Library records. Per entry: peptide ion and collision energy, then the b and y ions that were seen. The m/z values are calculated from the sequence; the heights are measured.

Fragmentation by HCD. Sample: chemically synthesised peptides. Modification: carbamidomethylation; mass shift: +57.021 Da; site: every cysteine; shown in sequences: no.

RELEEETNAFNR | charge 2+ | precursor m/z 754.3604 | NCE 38
Masse 175.119, Int. 100 "y1"
Masse 286.151, Int. 22 "b2"
Masse 289.162, Int. 16 "y2"
Masse 393.685, Int. 2 "b6++"
Masse 399.235, Int. 12 "b3"
Masse 426.204, Int. 4 "y7++"
Masse 436.230, Int. 12 "y3"
Masse 444.209, Int. 5 "b7++"
Masse 501.230, Int. 5 "b8++"
Masse 507.267, Int. 18 "y4"
Masse 528.278, Int. 37 "b4"
Masse 536.749, Int. 14 "b9++"
Masse 621.310, Int. 15 "y5"
Masse 657.320, Int. 39 "b5"
Masse 722.358, Int. 47 "y6"
Masse 786.363, Int. 49 "b6"
Masse 851.401, Int. 34 "y7"
Masse 887.411, Int. 26 "b7"
Masse 980.443, Int. 41 "y8"
Masse 1001.453, Int. 48 "b8"
Masse 1072.491, Int. 46 "b9"
Masse 1109.486, Int. 29 "y9"
Masse 1219.559, Int. 21 "b10"
Masse 1222.570, Int. 48 "y10"
Masse 1333.602, Int. 29 "b11"
Masse 1351.612, Int. 43 "y11"

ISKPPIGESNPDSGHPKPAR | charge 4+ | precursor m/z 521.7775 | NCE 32
Masse 175.119, Int. 3 "y1"
Masse 201.123, Int. 8 "b2"
Masse 262.166, Int. 1 "b5++"
Masse 284.682, Int. 6 "y5++"
Masse 343.209, Int. 9 "y3"
Masse 353.211, Int. 3 "y6++"
Masse 354.521, Int. 17 "y10+++"
Masse 381.722, Int. 2 "y7++"
Masse 411.740, Int. 2 "b8++"
Masse 425.238, Int. 21 "y8++"
Masse 471.304, Int. 1 "y4"
Masse 482.752, Int. 9 "y9++"
Masse 523.324, Int. 3 "b5"
Masse 531.278, Int. 72 "y10++"
Masse 538.602, Int. 1 "b16+++"
Masse 553.613, Int. 4 "y16+++"
Masse 568.357, Int. 32 "y5"
Masse 581.300, Int. 6 "b17+++"
Masse 585.964, Int. 100 "y17+++"
Masse 588.299, Int. 10 "y11++"
Masse 628.662, Int. 8 "y18+++"
Masse 631.815, Int. 12 "y12++"
Masse 636.408, Int. 2 "b6"
Masse 657.673, Int. 12 "y19+++"
Masse 693.429, Int. 2 "b7"
Masse 696.337, Int. 5 "y13++"
Masse 705.415, Int. 2 "y6"
Masse 724.847, Int. 17 "y14++"
Masse 762.437, Int. 1 "y7"
Masse 781.390, Int. 3 "y15++"
Masse 807.400, Int. 1 "b16++"
Masse 822.472, Int. 3 "b8"
Masse 829.916, Int. 11 "y16++"
Masse 849.469, Int. 4 "y8"
Masse 878.442, Int. 12 "y17++"
Masse 909.504, Int. 3 "b9"
Masse 964.496, Int. 1 "y9"
Masse 1023.547, Int. 2 "b10"
Masse 1061.549, Int. 3 "y10"

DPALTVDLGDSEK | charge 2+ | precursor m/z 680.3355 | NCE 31
Masse 147.113, Int. 4 "y1"
Masse 213.087, Int. 34 "b2"
Masse 276.155, Int. 2 "y2"
Masse 284.124, Int. 100 "b3"
Masse 363.187, Int. 12 "y3"
Masse 397.208, Int. 19 "b4"
Masse 478.214, Int. 5 "y4"
Masse 498.256, Int. 10 "b5"
Masse 535.236, Int. 15 "y5"
Masse 597.324, Int. 2 "b6"
Masse 622.822, Int. 6 "y12++"
Masse 648.320, Int. 23 "y6"
Masse 712.351, Int. 1 "b7"
Masse 763.347, Int. 32 "y7"
Masse 825.435, Int. 1 "b8"
Masse 862.415, Int. 31 "y8"
Masse 963.463, Int. 96 "y9"
Masse 997.484, Int. 1 "b10"
Masse 1076.547, Int. 31 "y10"
Masse 1147.584, Int. 16 "y11"

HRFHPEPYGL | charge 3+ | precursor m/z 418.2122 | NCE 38
Masse 132.102, Int. 50 "y1"
Masse 189.123, Int. 15 "y2"
Masse 289.651, Int. 19 "b4++"
Masse 294.167, Int. 14 "b2"
Masse 338.177, Int. 11 "b5++"
Masse 402.699, Int. 28 "b6++"
Masse 441.236, Int. 7 "b3"
Masse 451.225, Int. 5 "b7++"
Masse 561.267, Int. 7 "b9++"
Masse 578.295, Int. 100 "b4"
Masse 675.347, Int. 3 "b5"
Masse 804.390, Int. 19 "b6"

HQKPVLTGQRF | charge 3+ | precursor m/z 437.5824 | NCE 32
Masse 166.086, Int. 20 "y1"
Masse 246.140, Int. 7 "b4++"
Masse 266.125, Int. 26 "b2"
Masse 295.674, Int. 5 "b5++"
Masse 394.220, Int. 14 "b3"
Masse 450.246, Int. 6 "y3"
Masse 507.267, Int. 43 "y4"
Masse 590.341, Int. 10 "b5"
Masse 608.315, Int. 100 "y5"
Masse 721.399, Int. 46 "y6"
Masse 917.520, Int. 10 "y8"